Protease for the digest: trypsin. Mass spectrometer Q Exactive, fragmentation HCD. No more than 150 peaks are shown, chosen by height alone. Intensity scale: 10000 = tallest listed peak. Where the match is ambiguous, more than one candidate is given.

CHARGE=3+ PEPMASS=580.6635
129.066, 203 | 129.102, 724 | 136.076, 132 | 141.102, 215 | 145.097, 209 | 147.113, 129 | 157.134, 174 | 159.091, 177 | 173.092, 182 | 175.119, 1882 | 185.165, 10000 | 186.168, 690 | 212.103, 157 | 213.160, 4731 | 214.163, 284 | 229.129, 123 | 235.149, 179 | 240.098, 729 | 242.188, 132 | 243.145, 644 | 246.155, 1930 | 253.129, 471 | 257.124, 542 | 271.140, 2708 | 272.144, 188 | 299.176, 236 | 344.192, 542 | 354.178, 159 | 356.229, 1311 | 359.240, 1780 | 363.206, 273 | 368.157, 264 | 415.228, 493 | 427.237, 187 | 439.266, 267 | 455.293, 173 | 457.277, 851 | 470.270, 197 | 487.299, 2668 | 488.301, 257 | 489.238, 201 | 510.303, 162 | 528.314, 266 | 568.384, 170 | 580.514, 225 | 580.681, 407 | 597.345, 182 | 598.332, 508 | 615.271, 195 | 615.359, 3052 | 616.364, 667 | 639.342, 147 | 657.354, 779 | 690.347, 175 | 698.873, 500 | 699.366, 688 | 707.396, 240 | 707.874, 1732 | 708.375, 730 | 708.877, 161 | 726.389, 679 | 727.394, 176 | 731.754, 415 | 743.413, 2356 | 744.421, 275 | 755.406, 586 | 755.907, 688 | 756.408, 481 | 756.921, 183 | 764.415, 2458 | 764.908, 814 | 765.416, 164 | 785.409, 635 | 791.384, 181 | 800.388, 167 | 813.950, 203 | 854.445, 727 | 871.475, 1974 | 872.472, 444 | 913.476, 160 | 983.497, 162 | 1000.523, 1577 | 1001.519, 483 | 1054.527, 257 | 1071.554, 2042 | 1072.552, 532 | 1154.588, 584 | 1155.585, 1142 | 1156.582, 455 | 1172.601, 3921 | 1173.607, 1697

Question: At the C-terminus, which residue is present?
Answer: It is arginine (R).

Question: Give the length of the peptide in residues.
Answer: Number of residues: 14.

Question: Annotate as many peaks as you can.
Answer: 175.119 [y1] | 246.155 [y2] | 359.240 [y3] | 487.299 [y4] | 615.359 [y5] | 743.413 [y6] | 871.475 [y7] | 1000.523 [y8] | 1071.554 [y9] | 1172.601 [y10] | 707.874 [y11 2+] | 764.415 [y12 2+] | 813.950 [y13 2+] | 213.160 [b2] | 568.384 [b4] | 229.129 [y2-NH3] | 470.270 [y4-NH3] | 598.332 [y5-NH3] | 726.389 [y6-NH3] | 854.445 [y7-NH3] | 983.497 [y8-NH3] | 1054.527 [y9-NH3] | 1154.588 [y10-H2O] | 1155.585 [y10-NH3] | 698.873 [y11-H2O 2+] | 699.366 [y11-NH3 2+] | 755.406 [y12-H2O 2+] | 755.907 [y12-NH3 2+] | 185.165 [a2] | 145.097 [int(TA-CO)] | 173.092 [int(TA)] | 257.124 [int(QQ)] | 344.192 [int(K(+114.04)T)] | 356.229 [int(LK(+114.04))] | 415.228 [int(K(+114.04)TA)] | 439.266 [int(LK(+114.04)T-H2O)] | 457.277 [int(LK(+114.04)T)] | 528.314 [int(LK(+114.04)TA)] | 186.168 [a2 M+1] | 214.163 [b2 M+1] | 488.301 [y4 M+1] | 616.364 [y5 M+1] | 708.375 [y11 2+ M+1] | 708.877 [y11 2+ M+2] | 727.394 [y6-NH3 M+1] | 744.421 [y6 M+1] | 756.408 [y12-NH3 2+ M+1] | 872.472 [y7 M+1] | 1001.519 [y8 M+1] | 1072.552 [y9 M+1] | 1156.582 [y10-NH3 M+1] | 1173.607 [y10 M+1]

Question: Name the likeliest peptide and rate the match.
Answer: LVLK(+114.04)TAEQQQQLAR (0.99)

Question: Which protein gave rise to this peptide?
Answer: Tumor necrosis factor alpha-induced protein 2 (Tnfaip2, Q61333), residues 575 to 588.

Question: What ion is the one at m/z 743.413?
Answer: Identity of m/z 743.413: y6 - the last 6 residues (QQQLAR), charge 1+.